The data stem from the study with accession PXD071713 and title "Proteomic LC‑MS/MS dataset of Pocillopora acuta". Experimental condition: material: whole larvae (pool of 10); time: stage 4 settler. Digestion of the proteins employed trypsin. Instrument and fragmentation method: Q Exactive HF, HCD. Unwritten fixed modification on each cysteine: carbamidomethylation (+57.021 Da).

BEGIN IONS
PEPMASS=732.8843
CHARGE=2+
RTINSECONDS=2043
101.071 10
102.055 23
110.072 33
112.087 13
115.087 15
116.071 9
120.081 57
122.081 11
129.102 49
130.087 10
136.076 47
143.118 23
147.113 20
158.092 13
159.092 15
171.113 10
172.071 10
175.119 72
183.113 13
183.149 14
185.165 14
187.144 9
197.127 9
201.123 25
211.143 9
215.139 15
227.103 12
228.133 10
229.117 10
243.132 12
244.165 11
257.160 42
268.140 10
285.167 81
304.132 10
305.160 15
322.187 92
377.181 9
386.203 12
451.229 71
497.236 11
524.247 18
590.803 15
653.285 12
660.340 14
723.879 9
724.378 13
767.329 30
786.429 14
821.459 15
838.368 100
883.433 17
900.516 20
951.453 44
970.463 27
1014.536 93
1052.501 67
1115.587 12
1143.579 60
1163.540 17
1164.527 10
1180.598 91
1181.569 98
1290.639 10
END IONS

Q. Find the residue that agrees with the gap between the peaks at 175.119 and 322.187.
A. Gap of 147.068 observed, consistent with residue mass 147.068 for phenylalanine (F).

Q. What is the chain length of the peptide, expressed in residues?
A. Its length is 13 residues.

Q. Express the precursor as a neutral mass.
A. 1463.754 Da, from (m/z − 1.00728) × 2.

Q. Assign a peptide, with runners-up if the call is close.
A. AGRPLSGFIDEFR (prob. 99%)

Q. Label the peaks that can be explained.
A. 101.071 (a2) | 102.055 (E immonium) | 112.087 (R-17 immonium) | 120.081 (F immonium) | 158.092 (y1-17) | 175.119 (y1) | 183.113 (internal-LS-18) | 183.149 (internal-PL-28) | 201.123 (internal-LS) | 211.143 (internal-PL) | 229.117 (internal-ID) | 268.140 (b3-17) | 285.167 (b3) | 305.160 (y2-17) | 322.187 (y2) | 451.229 (y3) | 590.803 (y10^2+) | 660.340 (y11-17^2+) | 723.879 (p-18^2+) | 724.378 (p-18^2+ 13C) | 786.429 (b8) | 883.433 (y7) | 970.463 (y8) | 1014.536 (b10) | 1115.587 (a11) | 1143.579 (b11) | 1180.598 (y10) | 1290.639 (b12)
Another precursor seems to contribute: GGGIETIANEFSDR/2 at m/z 733.35, with 172.071 (b3) | 524.247 (y4) | 653.285 (y5) | 767.329 (y6) | 838.368 (y7) | 951.453 (y8) | 1052.501 (y9)